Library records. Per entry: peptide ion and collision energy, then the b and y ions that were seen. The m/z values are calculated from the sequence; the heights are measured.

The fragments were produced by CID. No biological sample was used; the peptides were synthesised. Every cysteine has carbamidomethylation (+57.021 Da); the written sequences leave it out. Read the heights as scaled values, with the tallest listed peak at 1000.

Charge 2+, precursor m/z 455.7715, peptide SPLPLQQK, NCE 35
613.367  1000 "y5" | 363.729  370 "y6 2+" | 298.176  230 "b3"
726.451  150 "y6" | 412.255  110 "y7 2+" | 185.092  80 "b2"
307.187  70 "y5 2+" | 516.314  40 "y4" | 764.430  40 "b7"
403.230  20 "y3" | 636.372  20 "b6" | 147.113  10 "y1"
258.661  10 "y4 2+" | 275.171  10 "y2" | 508.313  10 "b5"

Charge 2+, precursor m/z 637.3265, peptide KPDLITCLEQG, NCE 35
599.810  1000 "b10 2+" | 1070.555  640 "b9" | 567.350  580 "b5"
941.512  400 "b8" | 707.303  330 "y6" | 535.781  180 "b9 2+"
668.398  180 "b6" | 606.255  170 "y5" | 828.428  170 "b7"
454.266  120 "b4" | 204.098  80 "y2" | 820.387  70 "y7"
333.140  50 "y3" | 446.225  50 "y4" | 471.260  50 "b8 2+"
226.155  30 "b2" | 341.182  20 "b3" | 933.471  20 "y8"
1145.551  20 "y10" | 284.179  10 "b5 2+" | 334.703  10 "b6 2+"
1048.498  10 "y9"

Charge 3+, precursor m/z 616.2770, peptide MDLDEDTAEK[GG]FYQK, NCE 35
800.878  1000 "y12 2+" | 858.392  960 "y13 2+" | 744.336  590 "y11 2+"
247.075  160 "b2" | 585.303  160 "y4" | 686.823  160 "y10 2+"
564.788  130 "y8 2+" | 438.235  80 "y3" | 604.228  80 "b5"
827.441  80 "y5" | 360.159  70 "b3" | 514.264  60 "y7 2+"
850.859  60 "b13 2+" | 956.484  60 "y6" | 475.186  50 "b4"
478.745  50 "y6 2+" | 719.255  50 "b6" | 414.224  40 "y5 2+"
275.171  30 "y2" | 891.340  30 "b8" | 1020.383  30 "b9"
786.830  20 "b12 2+" | 820.303  20 "b7" | 1027.521  20 "y7"
1128.568  20 "y8" | 631.764  10 "b10 2+" | 705.298  10 "b11 2+"
1243.595  10 "y9"

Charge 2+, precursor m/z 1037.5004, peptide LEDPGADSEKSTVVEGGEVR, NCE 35
858.924  1000 "y17 2+" | 916.437  60 "y18 2+" | 1376.702  60 "y13"
517.273  40 "y5" | 745.384  40 "y7" | 1160.627  40 "y11"
945.500  30 "y9" | 646.315  20 "y6" | 746.368  20 "y14 2+"
844.452  20 "y8" | 698.299  10 "b7" | 914.374  10 "b9"
1289.670  10 "y12" | 1428.685  10 "b14" | 1491.729  10 "y14"
1557.728  10 "b15"

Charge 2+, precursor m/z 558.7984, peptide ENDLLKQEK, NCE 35
404.214  1000 "y3" | 437.256  310 "y7 2+" | 494.277  240 "y8 2+"
713.383  230 "b6" | 970.484  220 "b8" | 276.155  200 "y2"
532.309  190 "y4" | 873.504  150 "y7" | 485.746  90 "b8 2+"
841.441  80 "b7" | 645.393  70 "y5" | 359.120  60 "b3"
379.742  40 "y6 2+" | 472.204  40 "b4" | 585.288  30 "b5"
758.477  30 "y6" | 244.093  20 "b2" | 323.200  20 "y5 2+"
357.195  20 "b6 2+"

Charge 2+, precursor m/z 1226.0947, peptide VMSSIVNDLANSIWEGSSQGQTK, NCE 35
1107.506  1000 "y10" | 792.385  590 "y8" | 921.427  470 "y9"
1421.666  360 "y13" | 1307.623  240 "y12" | 1492.703  220 "y14"
648.331  170 "y6" | 1144.567  140 "b11" | 1344.683  110 "b13"
1834.857  110 "y17" | 433.241  90 "y4" | 1030.524  90 "b10"
1111.040  90 "y21 2+" | 1605.787  90 "y15" | 735.363  80 "y7"
846.403  70 "b8" | 1530.762  70 "b14" | 959.487  60 "b9"
1659.805  50 "b15" | 1720.814  50 "y16" | 518.264  40 "b5"
561.299  40 "y5" | 967.466  40 "y18 2+" | 617.333  30 "b6"
711.336  30 "y13 2+" | 731.376  30 "b7" | 1067.524  30 "y20 2+"
1933.925  30 "y18" | 610.799  20 "y11 2+" | 1024.008  20 "y19 2+"
1803.858  20 "b17" | 1716.826  10 "b16"

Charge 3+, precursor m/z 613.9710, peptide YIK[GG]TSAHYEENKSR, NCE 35
782.379  1000 "y12 2+" | 661.310  470 "y11 2+" | 531.752  250 "y8 2+"
519.293  150 "b3" | 838.921  90 "y13 2+" | 277.155  70 "b2"
925.437  70 "y7" | 463.222  60 "y7 2+" | 633.331  60 "y5"
762.374  60 "y6" | 567.270  50 "y9 2+" | 504.289  40 "y4"
725.833  40 "b11 2+" | 262.151  20 "y2" | 458.238  20 "b7 2+"
668.812  20 "b10 2+" | 833.397  20 "b13 2+" | 915.468  20 "b7"
390.246  10 "y3" | 539.769  10 "b8 2+" | 604.291  10 "b9 2+"
778.409  10 "b6" | 1062.496  10 "y8"